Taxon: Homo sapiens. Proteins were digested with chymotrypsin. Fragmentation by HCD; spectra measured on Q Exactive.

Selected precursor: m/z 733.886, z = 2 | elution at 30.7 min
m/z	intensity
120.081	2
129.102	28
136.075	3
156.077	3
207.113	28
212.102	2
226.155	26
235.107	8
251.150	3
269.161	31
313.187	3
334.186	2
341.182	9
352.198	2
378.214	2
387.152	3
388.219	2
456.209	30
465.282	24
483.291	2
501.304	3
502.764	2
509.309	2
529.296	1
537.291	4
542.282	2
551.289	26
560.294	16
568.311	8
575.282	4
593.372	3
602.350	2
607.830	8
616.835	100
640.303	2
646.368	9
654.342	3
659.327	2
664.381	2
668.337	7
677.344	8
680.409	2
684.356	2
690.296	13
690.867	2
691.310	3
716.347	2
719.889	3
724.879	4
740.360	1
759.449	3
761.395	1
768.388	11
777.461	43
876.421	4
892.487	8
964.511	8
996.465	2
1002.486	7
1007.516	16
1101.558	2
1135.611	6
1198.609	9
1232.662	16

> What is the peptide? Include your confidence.
SFPKDDPSKPVHL
Certainty: confident
Other possibilities: none close

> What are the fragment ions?
120.081	immonium F
207.113	a2
226.155	int PK
235.107	b2
251.150	y2-H2O
269.161	y2
313.187	int PSK
334.186	int PVH
341.182	int PKD
456.209	int PKDD
465.282	y4
509.309	int PSKPV
568.311	y10 2+
575.282	b5
593.372	y5
607.830	y11-H2O 2+
616.835	y11 2+
646.368	int PSKPVH
659.327	b12-H2O 2+
668.337	b12 2+
680.409	y6
724.879	precursor-H2O 2+
759.449	y7-H2O
777.461	y7
892.487	y8
1002.486	b9
1007.516	y9
1135.611	y10
1198.609	b11
1232.662	y11

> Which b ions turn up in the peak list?
b2, b5, b9, b11 and b12.